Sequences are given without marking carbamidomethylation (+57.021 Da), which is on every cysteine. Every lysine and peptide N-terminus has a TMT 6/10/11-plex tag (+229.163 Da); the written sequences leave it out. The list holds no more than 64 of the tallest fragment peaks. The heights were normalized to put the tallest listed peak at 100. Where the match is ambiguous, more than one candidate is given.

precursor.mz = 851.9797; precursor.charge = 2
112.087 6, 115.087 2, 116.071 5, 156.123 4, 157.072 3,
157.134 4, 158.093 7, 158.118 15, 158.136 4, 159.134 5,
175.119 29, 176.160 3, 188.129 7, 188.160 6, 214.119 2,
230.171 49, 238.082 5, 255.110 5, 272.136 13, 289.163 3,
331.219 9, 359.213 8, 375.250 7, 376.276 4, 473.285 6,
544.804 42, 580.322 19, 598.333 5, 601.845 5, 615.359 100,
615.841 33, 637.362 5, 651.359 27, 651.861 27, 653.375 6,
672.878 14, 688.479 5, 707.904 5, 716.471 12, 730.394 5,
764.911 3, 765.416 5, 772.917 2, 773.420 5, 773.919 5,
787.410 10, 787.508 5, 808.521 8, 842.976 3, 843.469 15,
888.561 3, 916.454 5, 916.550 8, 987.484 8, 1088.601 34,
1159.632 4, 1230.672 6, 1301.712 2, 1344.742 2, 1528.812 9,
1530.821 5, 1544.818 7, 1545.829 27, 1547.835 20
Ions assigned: 615.359 (y6+), 230.171 (intact tag), 544.804 (b6++), 1088.601 (b6+), 615.841 (b8++), 175.119 (y1+), 651.861 (b9++ iso1), 651.359 (b9++), 580.322 (b7++), 843.469 (p-NH3++), 672.878 (y11++), 272.136 (y2-NH3+), 716.471 (b2+), 787.410 (y8+), 331.219 (a1+), 916.550 (b4+), 359.213 (b1+), 987.484 (y10+), 158.093 (y1-NH3+), 473.285 (y4+), 1230.672 (b8+), 112.087 (immonium R-NH3), 787.508 (b3+), 730.394 (y7+), 688.479 (a2+), 598.333 (y6-NH3+), 707.904 (b10++), 916.454 (y9+), 1159.632 (b7+), 888.561 (a4+), 289.163 (y2+), 842.976 (p-H2O++), 1301.712 (b9+), 214.119 (int. AAA), 1344.742 (y11+)
Peptide: EKAEGDAAALNR (prob. 99%)
PTMs: only the fixed ones | Elemental formula: C66[13C]8H125N19[15N]2O24 | Theoretical neutral mass: 1701.9415 Da | Intensity explained: 74% | Protein's organism: Mus musculus

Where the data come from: The sample originates from Mus musculus. Conditions of this sample: strain: C57BL/6 background; material: tibialis anterior muscle; health: mixed: healthy and Duchenne muscular dystrophy models; time: 80 weeks of age; multiplexed genotypes: wild type, mdx, mdx52 (3 mice each); fraction: IEF fraction 54. Enzyme: trypsin. Acquisition: HCD on Q Exactive.